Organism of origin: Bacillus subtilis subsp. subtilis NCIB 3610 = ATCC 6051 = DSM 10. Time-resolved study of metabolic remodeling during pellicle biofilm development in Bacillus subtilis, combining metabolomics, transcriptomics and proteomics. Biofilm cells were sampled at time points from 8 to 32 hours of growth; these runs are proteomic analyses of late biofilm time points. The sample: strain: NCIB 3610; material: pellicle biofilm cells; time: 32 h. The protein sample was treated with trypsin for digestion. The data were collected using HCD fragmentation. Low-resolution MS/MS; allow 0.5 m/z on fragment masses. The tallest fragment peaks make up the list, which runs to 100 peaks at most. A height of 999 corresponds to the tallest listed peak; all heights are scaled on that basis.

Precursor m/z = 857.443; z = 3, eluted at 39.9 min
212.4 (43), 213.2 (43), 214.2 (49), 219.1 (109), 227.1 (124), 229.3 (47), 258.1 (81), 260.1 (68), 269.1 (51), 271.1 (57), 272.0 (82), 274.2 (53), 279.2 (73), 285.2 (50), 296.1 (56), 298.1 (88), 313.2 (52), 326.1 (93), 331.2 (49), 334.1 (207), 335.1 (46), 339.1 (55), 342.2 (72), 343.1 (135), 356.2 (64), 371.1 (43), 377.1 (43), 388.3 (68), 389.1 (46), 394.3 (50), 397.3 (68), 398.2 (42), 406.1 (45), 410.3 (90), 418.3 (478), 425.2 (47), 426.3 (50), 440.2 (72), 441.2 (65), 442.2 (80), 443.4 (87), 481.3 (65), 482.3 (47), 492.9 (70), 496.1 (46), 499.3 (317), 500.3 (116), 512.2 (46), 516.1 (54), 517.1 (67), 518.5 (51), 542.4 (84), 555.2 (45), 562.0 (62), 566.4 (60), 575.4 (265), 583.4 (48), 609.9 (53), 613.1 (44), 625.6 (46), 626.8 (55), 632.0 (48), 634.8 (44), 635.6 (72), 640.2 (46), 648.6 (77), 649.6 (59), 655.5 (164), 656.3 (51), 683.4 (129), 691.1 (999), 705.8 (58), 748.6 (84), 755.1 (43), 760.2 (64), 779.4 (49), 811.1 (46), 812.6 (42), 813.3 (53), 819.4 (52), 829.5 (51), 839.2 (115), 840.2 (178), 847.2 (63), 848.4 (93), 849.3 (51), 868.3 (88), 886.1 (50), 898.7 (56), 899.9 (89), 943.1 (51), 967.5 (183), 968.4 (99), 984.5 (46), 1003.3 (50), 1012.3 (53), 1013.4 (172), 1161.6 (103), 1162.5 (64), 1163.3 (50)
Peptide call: NK[Butyryl]ELAESGIHFIGTGVSGGEEGALK
Estimated probability: 85%
Molecular formula: C112H180N30O39
Share of listed intensity explained: 16%
Bonds covered: 8 of 24
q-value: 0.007
Taxon: Bacillus subtilis
Stretches of unproven order: N1-E3, A5-I12, G13-G15, V16-S17, G18-E21, L24-K25
Peak identities: 499.3 y5-H2O | 575.4 b10(2+) or b16(3+) | 500.3 y5-H2O+i | 1161.6 y13 | 542.4 b15(3+) | 442.2 b3 | 260.1 y2 | 388.3 y4 | 1162.5 y13+i | 760.2 y8 | 285.2 a2 | 331.2 y3 | 555.2 b4